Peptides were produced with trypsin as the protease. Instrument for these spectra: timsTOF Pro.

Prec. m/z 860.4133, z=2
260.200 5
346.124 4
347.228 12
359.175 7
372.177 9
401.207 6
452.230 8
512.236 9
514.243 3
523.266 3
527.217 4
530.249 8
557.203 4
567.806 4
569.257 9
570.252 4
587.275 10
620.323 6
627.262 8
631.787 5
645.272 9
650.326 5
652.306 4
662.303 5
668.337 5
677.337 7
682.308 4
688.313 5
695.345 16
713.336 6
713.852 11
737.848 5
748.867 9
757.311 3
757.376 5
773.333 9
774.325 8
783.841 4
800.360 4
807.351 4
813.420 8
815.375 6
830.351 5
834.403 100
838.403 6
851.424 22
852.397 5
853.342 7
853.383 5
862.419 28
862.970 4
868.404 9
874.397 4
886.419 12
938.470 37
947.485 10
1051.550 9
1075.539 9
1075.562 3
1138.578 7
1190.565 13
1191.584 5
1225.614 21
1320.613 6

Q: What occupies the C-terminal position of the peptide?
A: K, lysine.

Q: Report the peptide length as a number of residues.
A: Residues: 15.

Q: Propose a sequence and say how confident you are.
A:
1. ADLTEDQLPSC(pam)ESLK (prob. 0.99)

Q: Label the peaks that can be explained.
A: 260.200 y2; 346.124 internal-TED; 347.228 y3; 401.207 b4; 512.236 b5-H2O; 530.249 b5; 587.275 y10-NH3++; 627.262 b6-H2O; 645.272 b6; 650.326 y5; 773.333 b7; 834.403 y7; 868.404 b8-H2O; 886.419 b8; 947.485 y8; 1075.539 y9; 1190.565 y10

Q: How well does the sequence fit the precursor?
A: A theoretical m/z of 860.4089 puts the error at +5.1 ppm.

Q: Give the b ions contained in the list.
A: b4, b5, b6, b7 and b8.

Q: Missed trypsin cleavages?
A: None present.

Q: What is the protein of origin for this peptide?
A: Phosphoglycerate mutase 1 (PGAM1, P18669), residues 143 to 157.